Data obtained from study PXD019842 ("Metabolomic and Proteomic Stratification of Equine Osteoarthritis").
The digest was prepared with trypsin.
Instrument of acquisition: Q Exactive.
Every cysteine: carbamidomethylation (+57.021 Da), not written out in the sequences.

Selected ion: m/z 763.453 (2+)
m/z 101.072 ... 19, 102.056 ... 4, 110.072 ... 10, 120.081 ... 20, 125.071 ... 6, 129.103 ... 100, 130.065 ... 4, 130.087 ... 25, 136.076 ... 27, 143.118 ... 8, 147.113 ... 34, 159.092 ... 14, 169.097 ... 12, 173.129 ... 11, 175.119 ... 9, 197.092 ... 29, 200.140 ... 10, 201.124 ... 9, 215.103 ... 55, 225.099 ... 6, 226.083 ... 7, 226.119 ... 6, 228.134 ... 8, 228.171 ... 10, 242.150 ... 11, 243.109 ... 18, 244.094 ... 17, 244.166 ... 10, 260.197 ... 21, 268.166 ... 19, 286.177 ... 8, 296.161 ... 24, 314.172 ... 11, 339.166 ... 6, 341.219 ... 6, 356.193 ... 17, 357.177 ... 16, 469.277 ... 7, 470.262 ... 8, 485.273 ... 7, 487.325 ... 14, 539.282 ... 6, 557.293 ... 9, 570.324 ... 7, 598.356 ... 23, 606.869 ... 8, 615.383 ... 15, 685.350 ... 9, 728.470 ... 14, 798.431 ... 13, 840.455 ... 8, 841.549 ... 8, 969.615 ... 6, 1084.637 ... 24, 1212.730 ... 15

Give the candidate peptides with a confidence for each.
(ac)-ATVKDQLIQNLLK
Probability correct: 0.99
Could also be: nothing close

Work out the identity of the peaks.
101.07: imm Q
129.10: y1-H2O
130.09: y1-NH3
147.11: y1
173.13: int(TV-CO)
197.09: b2-H2O
200.14: int(NL-CO)
201.12: int(TV)
215.10: b2
228.13: int(NL)
228.17: int(VK)
242.15: int(QL)
243.11: int(QN)
244.09: int(DQ)
260.20: y2
286.18: a3
296.16: b3-H2O
314.17: b3
341.22: int(NLL)
356.19: int(IQN)
357.18: int(DQL)
469.28: int(LIQN)
470.26: int(DQLI)
485.27: int(KDQL)
487.33: y4
539.28: b5-H2O
557.29: b5
598.36: y5-NH3
606.87: y10++
615.38: y5
685.35: b6
728.47: y6
798.43: b7
841.55: y7
969.62: y8
1084.64: y9
1212.73: y10

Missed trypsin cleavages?
1, after K4.